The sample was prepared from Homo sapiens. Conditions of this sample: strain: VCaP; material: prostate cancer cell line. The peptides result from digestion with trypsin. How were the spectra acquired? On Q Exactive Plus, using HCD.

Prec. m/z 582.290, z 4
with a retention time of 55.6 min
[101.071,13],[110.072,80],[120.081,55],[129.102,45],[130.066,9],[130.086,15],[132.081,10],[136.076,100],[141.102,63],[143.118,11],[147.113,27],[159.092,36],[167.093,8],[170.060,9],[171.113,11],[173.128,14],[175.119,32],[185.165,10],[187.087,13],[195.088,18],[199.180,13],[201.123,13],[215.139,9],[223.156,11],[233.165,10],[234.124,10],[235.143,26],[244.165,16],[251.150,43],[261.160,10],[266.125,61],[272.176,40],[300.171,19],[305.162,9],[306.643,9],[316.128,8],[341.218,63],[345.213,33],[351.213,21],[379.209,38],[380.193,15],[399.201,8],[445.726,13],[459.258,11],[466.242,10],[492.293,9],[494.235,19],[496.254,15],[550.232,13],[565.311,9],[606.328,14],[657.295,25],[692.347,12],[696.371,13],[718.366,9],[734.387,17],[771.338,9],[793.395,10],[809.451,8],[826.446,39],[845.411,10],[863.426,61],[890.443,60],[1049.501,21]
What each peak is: imm H at 110.072 | imm F at 120.081 | y1-H2O at 129.102 | y1-NH3 at 130.086 | imm Y at 136.076 | y1 at 147.113 | y3^2 at 171.113 | a2 at 223.156 | y2 at 244.165 | b2 at 251.150 | internal-AGH at 266.125 | y3 at 341.218 | internal-IAGH at 379.209 | b3 at 380.193 | y8^2 at 445.726 | a4 at 466.242 | b4 at 494.235 | internal-PTGFM(+15.99) at 550.232 | b5 at 657.295 | y6 at 692.347 | b6 at 771.338 | y7 at 793.395 | y8-CH4SO at 826.446 | y8 at 890.443
Match: LHENYNSSIAGHIPTGFM(+15.99)PPK
Probability correct: 99%
Modifications: oxidation on M18
Formula: C104H156N28O31S
Intensity explained: 54%
Taxon: Homo sapiens
Residues the ladder does not order: L1-H2, S7-I13, G16-M18